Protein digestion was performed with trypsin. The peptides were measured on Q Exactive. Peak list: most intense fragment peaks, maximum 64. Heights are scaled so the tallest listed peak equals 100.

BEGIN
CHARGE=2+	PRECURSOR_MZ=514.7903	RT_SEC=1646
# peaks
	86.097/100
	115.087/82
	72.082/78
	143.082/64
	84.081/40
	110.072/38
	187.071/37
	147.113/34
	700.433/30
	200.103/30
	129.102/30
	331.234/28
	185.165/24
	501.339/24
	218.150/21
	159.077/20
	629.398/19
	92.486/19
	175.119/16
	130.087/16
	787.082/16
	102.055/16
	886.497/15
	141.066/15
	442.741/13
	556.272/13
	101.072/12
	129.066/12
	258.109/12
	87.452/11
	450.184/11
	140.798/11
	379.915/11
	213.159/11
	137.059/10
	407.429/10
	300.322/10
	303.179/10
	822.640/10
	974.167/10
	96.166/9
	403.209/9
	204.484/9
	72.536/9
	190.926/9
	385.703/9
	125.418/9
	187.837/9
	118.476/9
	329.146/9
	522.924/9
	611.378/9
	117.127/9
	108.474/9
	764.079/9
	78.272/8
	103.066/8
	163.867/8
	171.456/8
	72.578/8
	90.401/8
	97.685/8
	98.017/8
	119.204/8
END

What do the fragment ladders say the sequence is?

The precursor m/z of 514.7903 at charge 2+ translates to a neutral mass of 1027.566 Da.

In the y series, reading runs from the C-terminus and begins at water plus a proton (19.018):
y1 147.113: +128.095 = K
y2 218.150: +71.037 = A
y3 331.234: +113.084 = L/I
y5 501.339: +170.105 = maybe A + V, or G + L/I; order not shown
y6 629.398: +128.059 = Q
y7 700.433: +71.035 = A
y? 886.497: +186.064 = maybe W, or A + D, or E + G; order not shown
From: last y ion; to: whole peptide (MH+); difference: 142.08 = maybe A + A

b-ion ladder, read starting at the N-terminus, from a single proton (1.007):
b2 143.082: +142.075 = maybe A + A
b3 200.103: +57.021 = G
b4 329.146: +129.043 = E

So far the sequence reads [gap 142.075]GEAQ[gap 170.105]LAK, with masses in place of the unread parts. Each L may be isoleucine.

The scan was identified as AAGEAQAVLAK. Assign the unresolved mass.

AA accounts for the 142.075 gap (calc. 142.074).
AV accounts for the 170.105 gap (calc. 170.106).
The whole peptide comes to 1027.566 Da, against 1027.566 measured.

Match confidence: high
Ion assignments: 72.082: imm(V) | 84.081: imm(K-17) | 86.097: imm(L/I) | 101.072: imm(Q) | 102.055: imm(E) | 115.087: a2 | 129.066: AG internal | 129.102: y1-18 | 130.087: y1-17 | 143.082: b2 | 147.113: y1 | 159.077: GE-28 internal | 185.165: VL-28 internal | 187.071: GE internal | 200.103: b3 | 213.159: VL internal | 218.150: y2 | 258.109: AGE internal | 329.146: b4 | 331.234: y3 | 501.339: y5 | 629.398: y6 | 700.433: y7 | 886.497: y9